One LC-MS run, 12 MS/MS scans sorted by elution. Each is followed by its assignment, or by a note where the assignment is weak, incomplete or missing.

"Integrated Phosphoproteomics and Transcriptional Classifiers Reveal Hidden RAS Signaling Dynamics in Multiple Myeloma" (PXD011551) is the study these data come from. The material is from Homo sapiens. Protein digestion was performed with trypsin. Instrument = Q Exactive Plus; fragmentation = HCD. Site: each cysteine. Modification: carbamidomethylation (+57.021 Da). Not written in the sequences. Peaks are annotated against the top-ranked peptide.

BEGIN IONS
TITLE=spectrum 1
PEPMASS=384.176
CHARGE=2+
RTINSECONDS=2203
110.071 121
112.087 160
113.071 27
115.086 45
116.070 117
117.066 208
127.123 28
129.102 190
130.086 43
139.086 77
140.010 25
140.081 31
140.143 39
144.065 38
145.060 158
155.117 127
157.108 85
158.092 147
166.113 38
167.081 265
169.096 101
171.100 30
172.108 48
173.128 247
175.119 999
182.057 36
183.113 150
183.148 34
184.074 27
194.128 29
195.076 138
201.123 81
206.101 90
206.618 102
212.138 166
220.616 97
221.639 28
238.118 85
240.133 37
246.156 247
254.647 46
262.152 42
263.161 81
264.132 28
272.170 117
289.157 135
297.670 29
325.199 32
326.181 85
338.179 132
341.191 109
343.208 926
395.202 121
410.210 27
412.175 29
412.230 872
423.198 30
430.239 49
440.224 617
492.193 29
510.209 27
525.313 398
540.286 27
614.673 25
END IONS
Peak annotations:
y1: 175.119
y2: 246.156
y3: 343.208
y4: 510.209
b2: 145.060
y1-H2O: 157.108
y1-NH3: 158.092
y3-H2O: 325.199
y3-NH3: 326.181
y4-H3PO4: 412.230
y4-H2O: 492.193
y4-H3PO4(2+): 206.618
y5-H3PO4: 525.313
y5-H3PO4(2+): 263.161
b3-H2O: 240.133
a2: 117.066
internal-PA: 169.096
internal-SL-CO: 173.128
internal-SL-H2O: 183.113
internal-SL: 201.123
imm R-NH3: 112.087
Proposed peptide: GSLS[+79.9663]PAR [99%]
Molecular formula: C28H51N10O13P
Calculated monoisotopic mass: 766.3375 Da
Bond coverage: 5 of 6

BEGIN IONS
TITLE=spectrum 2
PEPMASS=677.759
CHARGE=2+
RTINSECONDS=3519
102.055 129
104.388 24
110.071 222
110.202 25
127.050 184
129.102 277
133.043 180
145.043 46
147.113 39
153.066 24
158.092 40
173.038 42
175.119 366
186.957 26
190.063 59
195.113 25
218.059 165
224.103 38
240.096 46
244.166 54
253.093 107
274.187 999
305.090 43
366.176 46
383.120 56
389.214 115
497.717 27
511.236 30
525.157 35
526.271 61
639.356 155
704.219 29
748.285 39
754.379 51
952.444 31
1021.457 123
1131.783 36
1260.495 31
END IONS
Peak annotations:
y1: 175.119
y2: 274.187
y3: 389.214
y4: 526.271
y5: 639.356
y6: 754.379
b2: 218.059
b3: 305.090
y1-NH3: 158.092
y8-H3PO4: 952.444
a1: 133.043
a2: 190.063
internal-HD: 253.093
internal-DLH: 366.176
internal-S[+79.9663]EDL: 525.157
imm E: 102.055
imm H: 110.071
Proposed peptide: CGSS[+79.9663]EDLHDVR [95%]
Molecular formula: C49H80N17O24PS
Calculated monoisotopic mass: 1353.5020 Da
Bond coverage: 8 of 10
Protein match: Isoform 2 of Hepatoma-derived growth factor-related protein 2 (HDGFL2, Q7Z4V5-2)
Position in protein: 631-641
Taxon: Homo sapiens

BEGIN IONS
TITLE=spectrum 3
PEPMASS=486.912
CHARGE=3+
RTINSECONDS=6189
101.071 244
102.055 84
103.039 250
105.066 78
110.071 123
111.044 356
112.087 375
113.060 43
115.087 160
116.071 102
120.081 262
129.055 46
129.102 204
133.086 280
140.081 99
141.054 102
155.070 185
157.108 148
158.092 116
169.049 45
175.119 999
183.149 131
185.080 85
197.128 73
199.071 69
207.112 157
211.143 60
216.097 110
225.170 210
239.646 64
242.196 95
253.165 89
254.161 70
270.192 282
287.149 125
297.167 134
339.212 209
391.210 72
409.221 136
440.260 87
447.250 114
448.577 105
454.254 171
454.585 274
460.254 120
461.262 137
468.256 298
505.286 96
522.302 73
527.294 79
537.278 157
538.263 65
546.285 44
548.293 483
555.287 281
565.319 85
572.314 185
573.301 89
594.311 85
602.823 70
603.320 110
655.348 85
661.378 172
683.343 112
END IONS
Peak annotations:
y1: 175.119
y3(2+): 239.646
y4: 565.319
y7(2+): 447.250
b2: 270.192
y1-H2O: 157.108
y1-NH3: 158.092
y3-NH3: 461.262
y4-NH3: 548.293
y5-NH3: 661.378
y9-H3PO4(2+): 546.285
y10-H3PO4(2+): 602.823
b2-NH3: 253.165
b3-H3PO4: 339.212
b4-H3PO4: 468.256
b5-H3PO4: 555.287
b6-H3PO4: 683.343
a2: 242.196
prec-H3PO4(3+): 454.254
internal-SQ: 216.097
internal-SFR: 391.210
imm Q: 101.071
imm E: 102.055
imm R-NH3: 112.087
imm F: 120.081
prec-H3PO4(3+) M+1: 454.585
Proposed peptide: RLS[+79.9663]ESQLSFRR [98%]
Molecular formula: C58H100N21O21P
Calculated monoisotopic mass: 1457.7140 Da
Bond coverage: 5 of 10
Protein match: RNA-binding protein 14 (RBM14, Q96PK6)
Position in protein: 616-626
Taxon: Homo sapiens

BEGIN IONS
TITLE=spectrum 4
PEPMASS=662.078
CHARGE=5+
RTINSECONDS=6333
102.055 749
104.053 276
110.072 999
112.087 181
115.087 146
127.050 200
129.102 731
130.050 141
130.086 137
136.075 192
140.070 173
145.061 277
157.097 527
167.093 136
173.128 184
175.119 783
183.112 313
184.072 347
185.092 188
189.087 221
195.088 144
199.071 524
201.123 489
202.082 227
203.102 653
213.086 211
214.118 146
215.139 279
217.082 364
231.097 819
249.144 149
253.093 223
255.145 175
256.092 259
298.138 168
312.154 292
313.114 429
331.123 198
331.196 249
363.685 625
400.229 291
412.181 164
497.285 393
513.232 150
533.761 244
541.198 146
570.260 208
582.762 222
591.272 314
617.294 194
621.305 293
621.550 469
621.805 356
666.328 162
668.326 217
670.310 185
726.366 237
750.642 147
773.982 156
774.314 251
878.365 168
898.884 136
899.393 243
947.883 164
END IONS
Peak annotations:
y1: 175.119
y5: 726.366
y5(2+): 363.685
b2: 157.097
b3: 214.118
y8-H3PO4(2+): 533.761
y9-H3PO4(2+): 591.272
y14-H3PO4(2+): 898.884
b5-H2O: 412.181
a2: 129.102
internal-GGS-H2O: 184.072
internal-GGS: 202.082
internal-GGSE: 331.123
imm E: 102.055
imm H: 110.072
imm R-NH3: 112.087
imm Y: 136.075
y14-H3PO4(2+) M+1: 899.393
Proposed peptide: VGGSEVTELSGSGHDSSYYDDRS[+79.9663]DHERER [75%] / VGGSEVTELSGSGHDS[+79.9663]SYYDDRSDHERER [5%]
The fragments leave the site open.

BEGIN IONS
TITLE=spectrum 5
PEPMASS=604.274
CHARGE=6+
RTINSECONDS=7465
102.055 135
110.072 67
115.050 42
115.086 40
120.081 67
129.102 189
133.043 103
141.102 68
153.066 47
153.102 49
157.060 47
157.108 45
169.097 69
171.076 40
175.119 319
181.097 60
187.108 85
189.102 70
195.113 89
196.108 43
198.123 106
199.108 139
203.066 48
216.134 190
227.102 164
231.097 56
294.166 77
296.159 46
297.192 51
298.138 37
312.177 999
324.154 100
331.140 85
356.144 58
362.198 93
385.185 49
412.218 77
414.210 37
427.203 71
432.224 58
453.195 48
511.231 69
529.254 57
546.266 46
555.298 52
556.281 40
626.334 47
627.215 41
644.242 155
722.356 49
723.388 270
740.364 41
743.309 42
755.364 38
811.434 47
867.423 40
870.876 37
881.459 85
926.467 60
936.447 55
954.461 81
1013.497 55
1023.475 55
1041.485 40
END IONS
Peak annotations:
y1: 175.119
y2: 312.177
y3: 427.203
y4: 555.298
y5: 626.334
y6: 723.388
y6(2+): 362.198
y8: 881.459
y10(2+): 556.281
y16(2+): 870.876
b2: 216.134
b5: 644.242
b6: 743.309
y1-H2O: 157.108
y2-H2O: 294.166
b2-H2O: 198.123
b2-NH3: 199.108
b4-H3PO4: 432.224
b5-H3PO4: 546.266
b5-NH3: 627.215
internal-GG: 115.050
internal-PA-CO: 141.102
internal-PA: 169.097
internal-VS: 187.108
internal-PP: 195.113
internal-SD: 203.066
internal-PE: 227.102
internal-TE: 231.097
internal-PAK: 297.192
internal-PEA: 298.138
internal-PPE: 324.154
internal-PEE: 356.144
internal-PAKD: 412.218
internal-PPEE: 453.195
imm E: 102.055
imm H: 110.072
imm F: 120.081
imm C(cam): 133.043
Proposed peptide: KSS[+79.9663]FNVSDVARPEAAGSPPEEGGCTEGTPAKDHR [75%] / KS[+79.9663]SFNVSDVARPEAAGSPPEEGGCTEGTPAKDHR [15%]
The fragments leave the site open.
Protein match: Rho GTPase-activating protein 45 (ARHGAP45, Q92619)
Position in protein: 576-609
Taxon: Homo sapiens

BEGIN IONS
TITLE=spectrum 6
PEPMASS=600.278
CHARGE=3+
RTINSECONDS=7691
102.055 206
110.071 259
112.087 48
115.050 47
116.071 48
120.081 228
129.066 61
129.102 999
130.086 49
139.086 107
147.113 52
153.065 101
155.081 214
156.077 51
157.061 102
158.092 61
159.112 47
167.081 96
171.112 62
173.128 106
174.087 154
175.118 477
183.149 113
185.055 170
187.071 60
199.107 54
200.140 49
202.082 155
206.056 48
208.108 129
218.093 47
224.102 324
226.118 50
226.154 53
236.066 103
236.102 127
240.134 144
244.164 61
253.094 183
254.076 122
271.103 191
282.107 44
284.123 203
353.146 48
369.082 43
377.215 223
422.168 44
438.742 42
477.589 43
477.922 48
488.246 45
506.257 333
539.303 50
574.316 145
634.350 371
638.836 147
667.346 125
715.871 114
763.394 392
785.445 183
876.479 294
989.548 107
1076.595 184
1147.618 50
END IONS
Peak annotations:
y1: 175.118
y3: 377.215
y4: 506.257
y5: 634.350
y6: 763.394
y7: 876.479
y7(2+): 438.742
y8: 989.548
y9: 1076.595
y10: 1147.618
y10(2+): 574.316
y11(2+): 638.836
y12(2+): 667.346
y13(2+): 715.871
y13(3+): 477.589
b2: 202.082
b3: 369.082
y1-NH3: 158.092
y4-H2O: 488.246
b2-NH3: 185.055
b3-H3PO4: 271.103
a2: 174.087
internal-PG: 155.081
internal-GE: 187.071
internal-PGE: 284.123
imm E: 102.055
imm R-NH3: 112.087
y13(3+) M+1: 477.922
Proposed peptide: NSS[+79.9663]PGEASLLEKETTR [98%]
Molecular formula: C70H120N21O32P
Calculated monoisotopic mass: 1797.8146 Da
Bond coverage: 13 of 15
Protein match: Nucleolar protein 8 (NOL8, Q76FK4)
Position in protein: 1097-1112
Taxon: Homo sapiens

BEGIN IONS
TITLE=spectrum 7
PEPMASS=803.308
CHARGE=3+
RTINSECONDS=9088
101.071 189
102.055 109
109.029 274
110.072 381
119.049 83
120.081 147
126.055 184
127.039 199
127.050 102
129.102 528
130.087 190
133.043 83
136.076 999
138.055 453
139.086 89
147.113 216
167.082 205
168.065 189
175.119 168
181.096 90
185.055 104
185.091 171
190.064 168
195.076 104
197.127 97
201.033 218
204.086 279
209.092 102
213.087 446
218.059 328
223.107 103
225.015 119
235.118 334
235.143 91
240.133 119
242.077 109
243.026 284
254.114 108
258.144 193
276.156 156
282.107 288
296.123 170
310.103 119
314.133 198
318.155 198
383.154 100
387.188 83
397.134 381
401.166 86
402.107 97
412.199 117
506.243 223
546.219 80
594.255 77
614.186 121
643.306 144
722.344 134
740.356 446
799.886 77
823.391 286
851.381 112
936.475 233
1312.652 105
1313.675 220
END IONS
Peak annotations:
y1: 147.113
y2: 276.156
y4: 506.243
y5: 643.306
y6: 740.356
b2: 218.059
y1-H2O: 129.102
y1-NH3: 130.087
y2-H2O: 258.144
y3-H2O: 387.188
y6-H2O: 722.344
y7-H3PO4: 823.391
y7-H3PO4(2+): 412.199
y8-H3PO4: 936.475
y14-H3PO4(2+): 799.886
b4-H3PO4: 402.107
b6-H3PO4: 614.186
a2: 190.064
internal-PDT-H2O: 296.123
internal-PDT: 314.133
internal-PDTS: 401.166
internal-PHTEE: 594.255
imm E: 102.055
imm H: 110.072
imm C(cam): 133.043
imm Y: 136.076
Proposed peptide: GCDS[+79.9663]PDPDTSYVLT[+79.9663]PHTEEK [98%]
Molecular formula: C94H144N24O44P2S
Calculated monoisotopic mass: 2406.8964 Da
Bond coverage: 6 of 19
Protein match: Myocyte-specific enhancer factor 2A (MEF2A, Q02078)
Position in protein: 95-114
Taxon: Homo sapiens

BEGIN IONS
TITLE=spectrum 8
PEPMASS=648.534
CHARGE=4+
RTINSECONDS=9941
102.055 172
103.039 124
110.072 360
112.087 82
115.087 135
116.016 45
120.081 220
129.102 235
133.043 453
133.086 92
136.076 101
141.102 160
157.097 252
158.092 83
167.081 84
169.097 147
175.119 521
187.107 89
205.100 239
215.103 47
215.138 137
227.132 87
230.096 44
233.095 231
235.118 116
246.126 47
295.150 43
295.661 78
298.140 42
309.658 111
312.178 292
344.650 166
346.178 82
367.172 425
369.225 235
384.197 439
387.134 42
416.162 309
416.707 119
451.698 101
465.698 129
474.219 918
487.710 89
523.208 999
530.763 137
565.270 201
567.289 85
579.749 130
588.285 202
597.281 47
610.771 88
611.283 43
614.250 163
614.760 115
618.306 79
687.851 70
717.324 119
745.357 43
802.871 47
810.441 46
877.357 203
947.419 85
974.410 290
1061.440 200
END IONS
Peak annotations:
y1: 175.119
y2: 312.178
y4: 588.285
y5: 717.324
y6: 877.357
y7: 974.410
y7(2+): 487.710
y8: 1061.440
b3(2+): 158.092
b7(2+): 416.162
b8(2+): 465.698
b9(2+): 523.208
b10(2+): 579.749
y2-NH3: 295.150
b4-H3PO4: 384.197
b6-H3PO4: 618.306
b6-H3PO4(2+): 309.658
b7-H3PO4(2+): 367.172
b8-H3PO4(2+): 416.707
b9-H3PO4: 947.419
b9-H3PO4(2+): 474.219
b10-H3PO4(2+): 530.763
b11-H3PO4(2+): 610.771
internal-VS-H2O: 169.097
internal-VS: 187.107
internal-DV: 215.103
internal-PH: 235.118
internal-PCE: 387.134
imm E: 102.055
imm H: 110.072
imm R-NH3: 112.087
imm F: 120.081
imm C(cam): 133.043
Proposed peptide: RSAS[+79.9663]PHDVDLCLVSPCEFEHR [70%] / RS[+79.9663]ASPHDVDLCLVSPCEFEHR [25%]
The fragments leave the site open.
Protein match: Microtubule-associated protein 1S (MAP1S, Q66K74)
Position in protein: 728-748
Taxon: Homo sapiens

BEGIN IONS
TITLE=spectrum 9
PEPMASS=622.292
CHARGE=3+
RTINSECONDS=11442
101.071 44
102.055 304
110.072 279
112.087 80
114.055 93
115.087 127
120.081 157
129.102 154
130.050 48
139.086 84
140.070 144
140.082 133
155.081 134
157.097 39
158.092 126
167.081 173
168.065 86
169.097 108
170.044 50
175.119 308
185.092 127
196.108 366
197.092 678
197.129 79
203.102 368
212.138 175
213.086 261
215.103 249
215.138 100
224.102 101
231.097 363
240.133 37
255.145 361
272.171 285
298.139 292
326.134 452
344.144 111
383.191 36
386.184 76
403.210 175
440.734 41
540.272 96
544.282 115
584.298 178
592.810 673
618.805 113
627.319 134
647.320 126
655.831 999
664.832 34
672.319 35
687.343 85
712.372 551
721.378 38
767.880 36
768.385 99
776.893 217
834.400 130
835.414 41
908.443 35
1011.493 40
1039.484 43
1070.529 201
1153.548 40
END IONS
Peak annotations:
y1: 175.119
y2: 272.171
y3: 403.210
y4: 540.272
y5: 687.343
y6: 834.400
y8(2+): 544.282
y9(2+): 592.810
b1: 114.055
b2: 215.103
b3: 344.144
y1-NH3: 158.092
y2-NH3: 255.145
y3-NH3: 386.184
y8-NH3: 1070.529
y9-NH3(2+): 584.298
y10-H3PO4(2+): 627.319
y11-H3PO4(2+): 655.831
y12-H3PO4(2+): 712.372
y13-H3PO4(2+): 776.893
b2-H2O: 197.092
b3-H2O: 326.134
internal-TE-CO: 203.102
internal-TE-H2O: 213.086
internal-TE: 231.097
imm E: 102.055
imm H: 110.072
imm R-NH3: 112.087
imm F: 120.081
Proposed peptide: [+42.0106]-ATEIGS[+79.9663]PPRFFHMPR [99%]
Molecular formula: C81H122N23O24PS
Calculated monoisotopic mass: 1863.8491 Da
Bond coverage: 11 of 14
Protein match: pre-mRNA 3' end processing protein WDR33 (WDR33, Q9C0J8)
Position in protein: 2-16
Taxon: Homo sapiens

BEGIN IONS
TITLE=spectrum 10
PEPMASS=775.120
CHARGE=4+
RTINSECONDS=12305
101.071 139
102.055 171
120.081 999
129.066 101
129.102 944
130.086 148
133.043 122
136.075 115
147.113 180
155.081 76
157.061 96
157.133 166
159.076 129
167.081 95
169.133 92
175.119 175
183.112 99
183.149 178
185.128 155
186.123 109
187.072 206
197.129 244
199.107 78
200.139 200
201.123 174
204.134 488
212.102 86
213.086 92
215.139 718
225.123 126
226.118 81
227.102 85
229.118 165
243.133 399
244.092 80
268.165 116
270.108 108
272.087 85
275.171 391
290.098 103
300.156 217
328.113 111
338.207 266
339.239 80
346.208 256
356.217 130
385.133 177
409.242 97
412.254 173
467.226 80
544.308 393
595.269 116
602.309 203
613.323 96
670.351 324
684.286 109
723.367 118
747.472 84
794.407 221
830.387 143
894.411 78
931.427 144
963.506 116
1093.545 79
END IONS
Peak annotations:
y1: 147.113
y2: 204.134
y3: 275.171
y4: 346.208
y6: 544.308
b2: 243.133
b3: 356.217
y1-H2O: 129.102
y1-NH3: 130.086
y2-H2O: 186.123
y7-H3PO4: 613.323
y8-H3PO4: 670.351
y9-H3PO4: 830.387
y10-H3PO4: 931.427
b2-H2O: 225.123
b3-H2O: 338.207
b4-H2O: 409.242
b7-H2O: 747.472
b12-NH3(2+): 602.309
a1: 102.055
a2: 215.139
internal-AG-CO: 101.071
internal-AG: 129.066
internal-GP: 155.081
internal-LA-CO: 157.133
internal-DA-CO: 159.076
internal-LS-H2O: 183.112
internal-LA: 185.128
internal-DA: 187.072
internal-PT: 199.107
internal-AK: 200.139
internal-LS: 201.123
internal-PD: 213.086
internal-ID: 229.118
internal-PIG: 268.165
internal-GPD: 270.108
internal-SSD-H2O: 272.087
internal-SSD: 290.098
internal-DAI: 300.156
internal-PDD: 328.113
internal-KPI: 339.239
internal-GPDD: 385.133
internal-PIGPDD: 595.269
imm F: 120.081
imm C(cam): 133.043
Proposed peptide: ELLAKPIGPDDAIDALSSDFTCGS[+79.9663]PTAAGK [90%]
Molecular formula: C130H210N33O50PS
Calculated monoisotopic mass: 3096.4363 Da
Bond coverage: 7 of 29

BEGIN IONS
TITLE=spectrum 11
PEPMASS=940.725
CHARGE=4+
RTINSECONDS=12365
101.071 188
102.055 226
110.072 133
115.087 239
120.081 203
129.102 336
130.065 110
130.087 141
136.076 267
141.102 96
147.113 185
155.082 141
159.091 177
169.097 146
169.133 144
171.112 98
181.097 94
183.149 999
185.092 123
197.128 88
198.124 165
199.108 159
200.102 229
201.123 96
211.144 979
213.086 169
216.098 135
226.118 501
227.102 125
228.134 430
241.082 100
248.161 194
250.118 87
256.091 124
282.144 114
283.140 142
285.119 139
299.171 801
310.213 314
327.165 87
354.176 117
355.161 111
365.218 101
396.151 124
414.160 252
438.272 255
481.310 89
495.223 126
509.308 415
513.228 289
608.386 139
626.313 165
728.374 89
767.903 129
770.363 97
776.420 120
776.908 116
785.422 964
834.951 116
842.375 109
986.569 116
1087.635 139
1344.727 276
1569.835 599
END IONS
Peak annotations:
y1: 147.113
y2: 248.161
y8: 986.569
y9: 1087.635
y12: 1344.727
y14: 1569.835
y14(2+): 785.422
y15(2+): 834.951
y1-H2O: 129.102
y1-NH3: 130.087
y14-H2O(2+): 776.420
y14-NH3(2+): 776.908
b4-H3PO4: 285.119
b5-H3PO4: 414.160
b6-H3PO4: 513.228
b7-H3PO4: 626.313
b9-H3PO4: 770.363
internal-ASG: 216.098
internal-PQG: 283.140
internal-VQA: 299.171
internal-PIV: 310.213
internal-PQGA: 354.176
internal-PIVQ: 438.272
internal-PIVQA: 509.308
imm Q: 101.071
imm E: 102.055
imm F: 120.081
imm W: 159.091
Proposed peptide: S[+79.9663]ASGEVLGSWGGSGGTIPIVQAVPQGAETPRPLFQTK [60%] / SAS[+79.9663]GEVLGSWGGSGGTIPIVQAVPQGAETPRPLFQTK [20%]
The fragments leave the site open.

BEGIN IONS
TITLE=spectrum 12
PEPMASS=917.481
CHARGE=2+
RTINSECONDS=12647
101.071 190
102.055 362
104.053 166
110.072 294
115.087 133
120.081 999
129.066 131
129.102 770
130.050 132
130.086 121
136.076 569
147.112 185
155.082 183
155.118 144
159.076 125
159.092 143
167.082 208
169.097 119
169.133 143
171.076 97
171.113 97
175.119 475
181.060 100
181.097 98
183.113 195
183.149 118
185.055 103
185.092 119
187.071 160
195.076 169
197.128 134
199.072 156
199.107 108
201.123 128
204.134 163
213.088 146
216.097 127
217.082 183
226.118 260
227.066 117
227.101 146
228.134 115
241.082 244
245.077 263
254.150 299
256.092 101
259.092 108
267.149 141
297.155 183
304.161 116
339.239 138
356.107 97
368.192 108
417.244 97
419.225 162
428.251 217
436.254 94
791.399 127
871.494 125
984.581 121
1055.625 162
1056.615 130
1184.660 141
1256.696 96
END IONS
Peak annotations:
y1: 175.119
y2: 304.161
y3: 417.244
y7: 871.494
y8: 984.581
y9: 1055.625
y10: 1184.660
b3-H3PO4: 254.150
imm E: 102.055
Proposed peptide: LAS[+79.9663]LNAEALNNLLLER [90%]
Molecular formula: C76H133N22O28P
Calculated monoisotopic mass: 1832.9397 Da
Bond coverage: 7 of 15
Protein match: Bromo adjacent homology domain-containing 1 protein (BAHD1, Q8TBE0)
Position in protein: 119-134
Taxon: Homo sapiens